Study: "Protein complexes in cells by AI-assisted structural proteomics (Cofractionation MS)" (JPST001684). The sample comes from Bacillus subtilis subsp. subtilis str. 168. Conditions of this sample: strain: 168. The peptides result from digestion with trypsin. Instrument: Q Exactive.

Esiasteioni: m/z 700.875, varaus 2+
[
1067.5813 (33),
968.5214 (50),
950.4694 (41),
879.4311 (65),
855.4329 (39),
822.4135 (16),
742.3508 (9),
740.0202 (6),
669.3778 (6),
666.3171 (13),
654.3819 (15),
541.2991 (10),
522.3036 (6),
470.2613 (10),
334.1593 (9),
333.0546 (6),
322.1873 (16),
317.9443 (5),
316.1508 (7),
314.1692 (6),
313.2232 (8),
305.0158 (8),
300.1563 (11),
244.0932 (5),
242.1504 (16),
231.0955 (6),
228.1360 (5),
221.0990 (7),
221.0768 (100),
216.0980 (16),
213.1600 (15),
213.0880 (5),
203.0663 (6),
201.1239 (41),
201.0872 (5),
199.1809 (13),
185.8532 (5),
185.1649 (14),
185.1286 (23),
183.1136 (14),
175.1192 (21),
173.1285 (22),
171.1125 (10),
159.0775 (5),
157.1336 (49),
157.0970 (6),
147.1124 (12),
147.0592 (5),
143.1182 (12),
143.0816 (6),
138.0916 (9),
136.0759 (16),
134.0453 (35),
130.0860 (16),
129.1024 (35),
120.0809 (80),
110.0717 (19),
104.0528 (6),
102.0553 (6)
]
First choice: ADIFSAHLLVLSD
Estimated probability: 0.98
Modifications: none
Elemental formula: C64H101N15O20
Monoisotopic mass: 1399.7347 Da
Backbone bonds with an ion: 7 of 12
Protein match: Phosphoenolpyruvate-protein phosphotransferase (ptsI, P08838)
Residues: 70-82
Taxon: Bacillus subtilis
Assigned peaks:
  110.07 immonium H
  120.08 immonium F
  134.05 y1
  159.08 a2
  203.07 y2-H2O
  221.08 y2
  300.16 b3
  316.15 y3-H2O
  322.19 internal AHL
  334.16 y3
  742.35 b7
  855.43 b8
  968.52 b9
  1067.58 b10